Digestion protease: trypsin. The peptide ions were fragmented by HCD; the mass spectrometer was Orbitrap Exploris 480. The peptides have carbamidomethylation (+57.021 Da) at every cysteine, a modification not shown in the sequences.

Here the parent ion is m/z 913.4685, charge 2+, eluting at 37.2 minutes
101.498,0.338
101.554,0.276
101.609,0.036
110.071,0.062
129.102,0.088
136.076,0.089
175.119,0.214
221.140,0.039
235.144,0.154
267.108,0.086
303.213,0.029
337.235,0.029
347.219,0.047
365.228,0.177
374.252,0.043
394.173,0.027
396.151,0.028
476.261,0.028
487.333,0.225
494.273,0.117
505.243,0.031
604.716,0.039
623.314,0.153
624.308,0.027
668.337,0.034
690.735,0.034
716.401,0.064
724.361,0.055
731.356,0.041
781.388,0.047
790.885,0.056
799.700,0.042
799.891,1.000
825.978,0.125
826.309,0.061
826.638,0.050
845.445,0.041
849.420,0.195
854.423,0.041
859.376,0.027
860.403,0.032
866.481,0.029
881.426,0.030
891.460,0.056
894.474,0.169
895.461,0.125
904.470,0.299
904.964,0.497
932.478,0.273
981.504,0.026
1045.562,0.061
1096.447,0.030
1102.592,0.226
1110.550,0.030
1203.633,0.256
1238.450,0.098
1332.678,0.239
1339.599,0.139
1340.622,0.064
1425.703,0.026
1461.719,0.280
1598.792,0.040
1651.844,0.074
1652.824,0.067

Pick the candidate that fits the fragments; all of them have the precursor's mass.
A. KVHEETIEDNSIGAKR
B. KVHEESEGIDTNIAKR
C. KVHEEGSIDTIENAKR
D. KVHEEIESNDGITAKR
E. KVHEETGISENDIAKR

KVHEETGISENDIAKR, listed as E. Totals of matched b and y ions: 16 for A, 17 for B, 14 for C, 14 for D and 26 for E.

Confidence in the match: confident
Ions assigned: {"y14++": 799.89, "prec-NH3++": 904.96, "prec-H2O++": 904.47, "y13": 1461.72, "y8": 932.48, "y11": 1203.63, "y12": 1332.68, "y10": 1102.59, "y4": 487.33, "y1": 175.12, "y15++": 849.42, "b3": 365.23, "b8": 894.47, "b5": 623.31, "b12": 1339.60, "b4": 494.27, "int. HE": 267.11, "b15": 1651.84, "y6": 716.40, "imm(H)": 110.07, "y9": 1045.56, "y14-H2O++": 790.89, "b6": 724.36, "b3-H2O": 347.22, "b7": 781.39, "y3": 374.25, "y7": 845.45, "y13++": 731.36, "y14": 1598.79, "b10": 1110.55, "y2": 303.21, "a3": 337.24, "b4-H2O": 476.26, "int. HEE": 396.15, "b9": 981.50}